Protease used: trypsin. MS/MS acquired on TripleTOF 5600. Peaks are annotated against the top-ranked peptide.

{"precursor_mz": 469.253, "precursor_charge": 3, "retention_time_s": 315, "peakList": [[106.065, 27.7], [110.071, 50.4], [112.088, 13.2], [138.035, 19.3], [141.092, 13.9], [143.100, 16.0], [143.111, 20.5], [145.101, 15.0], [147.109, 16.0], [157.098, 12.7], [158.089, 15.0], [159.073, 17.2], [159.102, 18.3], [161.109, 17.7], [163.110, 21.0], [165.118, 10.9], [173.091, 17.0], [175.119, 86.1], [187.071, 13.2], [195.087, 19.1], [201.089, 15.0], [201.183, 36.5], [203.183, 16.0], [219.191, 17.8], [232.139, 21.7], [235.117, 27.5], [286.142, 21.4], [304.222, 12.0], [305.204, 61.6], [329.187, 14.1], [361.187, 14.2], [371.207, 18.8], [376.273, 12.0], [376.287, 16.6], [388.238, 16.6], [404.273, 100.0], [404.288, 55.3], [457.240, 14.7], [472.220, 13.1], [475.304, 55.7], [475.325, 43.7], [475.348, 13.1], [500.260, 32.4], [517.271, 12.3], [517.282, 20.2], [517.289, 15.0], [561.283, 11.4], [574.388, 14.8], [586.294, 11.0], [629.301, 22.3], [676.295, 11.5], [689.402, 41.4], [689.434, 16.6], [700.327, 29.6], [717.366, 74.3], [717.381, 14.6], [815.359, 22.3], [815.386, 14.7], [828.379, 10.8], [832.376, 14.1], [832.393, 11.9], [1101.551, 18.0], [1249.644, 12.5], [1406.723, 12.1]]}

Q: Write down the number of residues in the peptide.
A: Peptide length = 10 residues.

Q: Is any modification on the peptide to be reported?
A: Yes, namely an iTRAQ 8-plex tag on the N-terminus.

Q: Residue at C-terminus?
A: Arginine [R].

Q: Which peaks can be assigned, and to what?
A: 175.12 [y1] | 717.37 [y6] | 404.29 [b1] | 475.33 [b2] | 689.40 [b4] | 500.26 [y4-NH3] | 700.33 [y6-NH3] | 629.30 [y5-NH3] | 815.36 [y7-NH3] | 286.14 [AVD internal] | 517.28 [y4] | 376.29 [a1] | 388.24 [y3] | 158.09 [y1-NH3] | 574.39 [b3] | 112.09 [R-NH3 immonium] | 472.22 [EEGR internal] | 832.39 [y7]

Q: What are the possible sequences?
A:
- [+304.2054]-VAVDAEEGRR, very high, 99%

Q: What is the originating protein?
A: IBB domain-containing protein (Ahy_A09g044801, A0A445BKU3), residues 20 to 29 (other genes whose proteins hold it: 5).

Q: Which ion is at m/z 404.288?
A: The ion b1 gives the peak at m/z 404.288; it corresponds to the first residue (V), charge 1+.

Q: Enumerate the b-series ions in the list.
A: b1, b2, b3 and b4.